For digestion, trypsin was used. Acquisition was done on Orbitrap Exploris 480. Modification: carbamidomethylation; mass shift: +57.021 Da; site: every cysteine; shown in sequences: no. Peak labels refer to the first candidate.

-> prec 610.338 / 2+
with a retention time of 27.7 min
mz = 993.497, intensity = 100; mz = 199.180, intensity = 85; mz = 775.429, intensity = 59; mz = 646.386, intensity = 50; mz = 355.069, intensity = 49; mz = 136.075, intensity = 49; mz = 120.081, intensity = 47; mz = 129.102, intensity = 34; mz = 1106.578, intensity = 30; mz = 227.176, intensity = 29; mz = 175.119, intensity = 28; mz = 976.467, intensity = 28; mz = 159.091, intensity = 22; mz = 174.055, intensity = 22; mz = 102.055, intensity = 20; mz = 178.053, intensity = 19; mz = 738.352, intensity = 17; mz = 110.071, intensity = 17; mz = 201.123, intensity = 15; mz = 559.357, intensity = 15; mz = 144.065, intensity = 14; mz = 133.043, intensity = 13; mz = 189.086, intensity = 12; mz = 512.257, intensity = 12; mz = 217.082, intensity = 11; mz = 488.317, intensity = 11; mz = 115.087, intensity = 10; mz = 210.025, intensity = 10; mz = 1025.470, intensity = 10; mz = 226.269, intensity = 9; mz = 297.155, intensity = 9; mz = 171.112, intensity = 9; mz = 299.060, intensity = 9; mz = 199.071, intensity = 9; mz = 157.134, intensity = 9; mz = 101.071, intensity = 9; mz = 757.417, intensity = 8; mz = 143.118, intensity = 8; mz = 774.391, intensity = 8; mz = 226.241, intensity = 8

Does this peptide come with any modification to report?
Yes, it carries dioxidation on W3.

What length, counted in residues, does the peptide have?
10 residues.

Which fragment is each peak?
102.055 immonium E; 159.091 immonium W; 175.119 y1; 189.086 int ES-CO; 199.071 int ES-H2O; 199.180 a2; 201.123 int SL; 217.082 int ES; 227.176 b2; 488.317 y4; 559.357 y5; 646.386 y6; 757.417 y7-H2O; 775.429 y7; 976.467 y8-NH3; 993.497 y8; 1106.578 y9

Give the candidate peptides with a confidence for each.
ILW[Dioxidation]ESASLLR
Conf.: highly likely